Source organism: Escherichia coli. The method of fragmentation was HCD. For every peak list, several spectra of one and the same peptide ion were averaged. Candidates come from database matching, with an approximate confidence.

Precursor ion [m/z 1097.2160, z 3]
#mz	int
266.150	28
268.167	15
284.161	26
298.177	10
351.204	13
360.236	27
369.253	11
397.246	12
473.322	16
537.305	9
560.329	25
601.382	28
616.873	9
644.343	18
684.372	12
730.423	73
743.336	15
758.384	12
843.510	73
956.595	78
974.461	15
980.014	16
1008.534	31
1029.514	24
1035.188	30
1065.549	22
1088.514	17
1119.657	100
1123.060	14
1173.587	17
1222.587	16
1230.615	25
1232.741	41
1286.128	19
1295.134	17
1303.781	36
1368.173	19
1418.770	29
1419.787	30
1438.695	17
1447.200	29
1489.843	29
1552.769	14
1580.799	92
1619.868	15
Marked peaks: 266.150 [b3-H2O] | 268.167 [int PIG] | 284.161 [b3] | 298.177 [int SPI] | 360.236 [y3] | 369.253 [a4] | 397.246 [b4] | 473.322 [y4] | 537.305 [b6-H2O] | 560.329 [y9++] | 601.382 [y5] | 616.873 [y10++] | 644.343 [int PIGTFQ] | 684.372 [b7-H2O] | 730.423 [y6] | 843.510 [y7] | 956.595 [y8] | 980.014 [y17++] | 1008.534 [y18++] | 1035.188 [y28+++] | 1065.549 [y19++] | 1119.657 [y9] | 1123.060 [y20++] | 1173.587 [y21++] | 1230.615 [y22++] | 1232.741 [y10] | 1286.128 [y23-NH3++] | 1303.781 [y11] | 1368.173 [y24++] | 1438.695 [y26-NH3++] | 1447.200 [y26++] | 1489.843 [y13]
Proposed peptide: VSPIGTFQNTDNGPNEEADALYLIEQLGKR
Estimated probability: 0.99
Close rivals: none close
PTMs: none
Formula: C143H225N39O50
Monoisotopic mass: 3288.6262 Da
Backbone bonds with an ion: 20 of 29